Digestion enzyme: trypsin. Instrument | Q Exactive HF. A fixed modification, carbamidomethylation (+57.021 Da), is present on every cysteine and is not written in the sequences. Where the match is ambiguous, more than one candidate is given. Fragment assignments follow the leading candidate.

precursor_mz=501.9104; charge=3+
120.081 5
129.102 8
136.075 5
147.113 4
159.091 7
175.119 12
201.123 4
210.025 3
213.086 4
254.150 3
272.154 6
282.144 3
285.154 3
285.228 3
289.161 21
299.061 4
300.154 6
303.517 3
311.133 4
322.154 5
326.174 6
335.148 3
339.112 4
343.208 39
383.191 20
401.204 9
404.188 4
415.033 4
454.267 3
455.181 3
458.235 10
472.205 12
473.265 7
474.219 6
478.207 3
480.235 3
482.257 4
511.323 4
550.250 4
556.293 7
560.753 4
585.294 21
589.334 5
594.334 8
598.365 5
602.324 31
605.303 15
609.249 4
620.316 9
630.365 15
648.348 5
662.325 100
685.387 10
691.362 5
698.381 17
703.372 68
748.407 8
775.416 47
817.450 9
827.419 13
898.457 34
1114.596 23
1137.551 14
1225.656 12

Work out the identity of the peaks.
175.119 y1; 335.148 y2; 472.205 y3; 585.294 y4; 698.381 y5; 827.419 y6; 898.457 y7; 478.207 b3; 455.181 y3-NH3; 1137.551 y9-NH3; 322.154 a2; 136.075 imm(Y); 159.091 imm(W)

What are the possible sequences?
WYQQAELIHCR, 99%

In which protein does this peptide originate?
Chlorophyll a-b binding protein, chloroplastic (LhcI-4, Q75VY7), residues 68 to 78.

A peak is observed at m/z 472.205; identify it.
Ion: y3. m/z: 472.205. Corresponds to the last 3 residues (HCR), charge 1+.

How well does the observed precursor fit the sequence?
We calculate m/z 501.9102, so the error is +0.3 ppm.

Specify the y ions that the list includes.
y1, y2, y3, y4, y5, y6 and y7.